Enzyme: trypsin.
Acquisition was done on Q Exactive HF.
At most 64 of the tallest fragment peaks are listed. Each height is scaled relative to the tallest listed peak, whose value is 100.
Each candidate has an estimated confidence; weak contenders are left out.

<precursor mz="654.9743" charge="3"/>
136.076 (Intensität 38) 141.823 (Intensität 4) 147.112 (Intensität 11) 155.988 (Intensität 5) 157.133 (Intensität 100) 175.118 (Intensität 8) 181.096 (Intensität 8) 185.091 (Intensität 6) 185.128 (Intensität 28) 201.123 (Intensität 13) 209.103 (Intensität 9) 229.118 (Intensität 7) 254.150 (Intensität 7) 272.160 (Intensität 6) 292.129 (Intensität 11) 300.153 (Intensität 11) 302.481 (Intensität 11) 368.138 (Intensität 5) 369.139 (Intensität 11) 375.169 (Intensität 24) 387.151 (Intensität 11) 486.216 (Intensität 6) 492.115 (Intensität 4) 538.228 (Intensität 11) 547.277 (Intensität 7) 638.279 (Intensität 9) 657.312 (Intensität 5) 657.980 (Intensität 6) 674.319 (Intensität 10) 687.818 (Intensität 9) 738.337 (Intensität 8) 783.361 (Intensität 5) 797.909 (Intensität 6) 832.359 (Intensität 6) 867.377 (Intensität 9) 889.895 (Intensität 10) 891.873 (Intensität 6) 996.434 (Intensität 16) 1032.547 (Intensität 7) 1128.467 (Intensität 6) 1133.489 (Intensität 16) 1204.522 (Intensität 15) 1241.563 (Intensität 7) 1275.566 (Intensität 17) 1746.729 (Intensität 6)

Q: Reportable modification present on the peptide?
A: Affirmative: N-ethylmaleimide on C16.

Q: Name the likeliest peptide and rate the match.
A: ALDSTTVAAHESEIYC[+125.0477]K
P(correct): 0.99

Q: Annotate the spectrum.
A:
136.076 immonium Y
147.112 y1
157.133 a2
185.128 b2
201.123 int(TV)
209.103 int(AH)
229.118 int(LD)
272.160 a3
300.153 b3
375.169 y2
538.228 y3
638.279 y10 2+
687.818 y11 2+
738.337 y12 2+
867.377 y6
889.895 y15 2+
996.434 y7
1133.489 y8
1204.522 y9
1275.566 y10

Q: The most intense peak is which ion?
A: Peak at m/z 157.133, assigned a2: the first 2 residues (AL), charge 1+, minus CO.